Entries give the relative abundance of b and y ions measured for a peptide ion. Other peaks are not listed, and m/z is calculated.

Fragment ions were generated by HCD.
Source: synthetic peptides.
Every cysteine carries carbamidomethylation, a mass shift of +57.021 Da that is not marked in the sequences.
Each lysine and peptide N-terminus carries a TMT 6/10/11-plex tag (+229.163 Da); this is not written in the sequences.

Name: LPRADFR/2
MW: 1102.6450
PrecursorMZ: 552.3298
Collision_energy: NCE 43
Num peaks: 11
175.119 41 y1
322.187 100 y2
343.254 33 b1
381.206 1 y6(2+)
391.740 12 b5(2+)
437.214 2 y3
508.251 1 y4
596.408 3 b3
667.445 2 b4
761.405 1 y6
782.472 17 b5

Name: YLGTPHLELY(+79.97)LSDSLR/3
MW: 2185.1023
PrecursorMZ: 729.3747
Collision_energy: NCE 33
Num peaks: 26
175.119 17 y1
288.203 3 y2
375.235 30 y3
393.234 4 b1
449.753 100 b6(2+)
490.262 5 y4
506.295 29 b7(2+)
523.750 4 y8(2+)
563.339 7 b3
570.816 66 b8(2+)
577.294 14 y5
627.358 18 b9(2+)
644.813 3 y10(2+)
664.387 61 b4
690.378 14 y6
713.342 7 y11(2+)
748.873 24 b10(2+)
761.869 13 y12(2+)
805.415 5 b11(2+)
897.445 4 y15(2+)
898.498 13 b6
906.445 9 b13(2+)
933.408 21 y7
1046.492 30 y8
1175.534 16 y9
1288.618 25 y10

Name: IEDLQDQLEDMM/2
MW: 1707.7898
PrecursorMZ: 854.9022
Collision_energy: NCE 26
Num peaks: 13
150.058 8 y1
281.099 31 y2
396.126 8 y3
525.168 8 y4
587.324 18 b3
638.252 10 y5
700.408 38 b4
828.466 100 b5
943.493 28 b6
1071.552 82 b7
1184.636 26 b8
1313.679 18 b9
1428.706 18 b10